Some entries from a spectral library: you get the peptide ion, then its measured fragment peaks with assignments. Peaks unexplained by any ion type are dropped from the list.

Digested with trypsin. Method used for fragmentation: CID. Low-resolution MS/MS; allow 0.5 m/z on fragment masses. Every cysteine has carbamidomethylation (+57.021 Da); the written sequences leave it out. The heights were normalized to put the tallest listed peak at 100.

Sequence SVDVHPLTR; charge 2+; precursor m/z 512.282
159.1 8 a2
175.1 6 y1
187.1 13 b2
276.2 4 y2
302.2 32 b3
312.4 22 y5 2+
361.9 19 y6 2+
373.3 10 a4
383.3 4 b4-H2O
389.3 4 y3
419.4 68 y7 2+
486.4 7 y4
520.2 7 b5-H2O
538.2 38 b5
539.2 10 b5 13C
623.4 100 y5
624.4 24 y5 13C
722.5 11 y6
723.5 5 y6 13C
837.5 36 y7
838.5 13 y7 13C
P(correct): 99%

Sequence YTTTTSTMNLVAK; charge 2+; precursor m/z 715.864
237.2 7 a2
265.2 11 b2
317.3 8 y3
348.3 15 b3-H2O
449.3 9 b4-H2O
483.2 23 y9 2+
544.3 35 y5
550.3 14 b5-H2O
568.2 9 b5
575.0 74 y11-H2O 2+
584.0 16 y11 2+
776.5 41 y7
777.6 12 y7 13C
845.5 6 y8-H2O
863.5 100 y8
864.5 31 y8 13C
964.5 63 y9
965.5 25 y9 13C
1065.6 32 y10
1066.6 13 y10 13C
1166.6 45 y11
1167.6 20 y11 13C
1213.5 6 b11
P(correct): 99%

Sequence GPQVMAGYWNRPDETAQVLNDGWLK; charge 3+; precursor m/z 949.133
382.2 4 b4
503.3 6 y4
584.2 8 b6
732.4 9 y6
804.4 4 b8
871.7 13 y15 2+
1001.3 10 b18 2+
1021.7 24 y17 2+
1057.6 8 b19 2+
1072.5 10 y9
1073.5 4 y9 13C
1103.4 23 y18 2+
1114.7 4 b20 2+
1131.8 100 y19 2+
1143.6 7 y10
1167.3 85 y20 2+
1232.8 76 y21 2+
1282.4 32 y22 2+
1350.3 7 b24 2+
1373.7 4 y12
1374.8 4 y12 13C
P(correct): 99%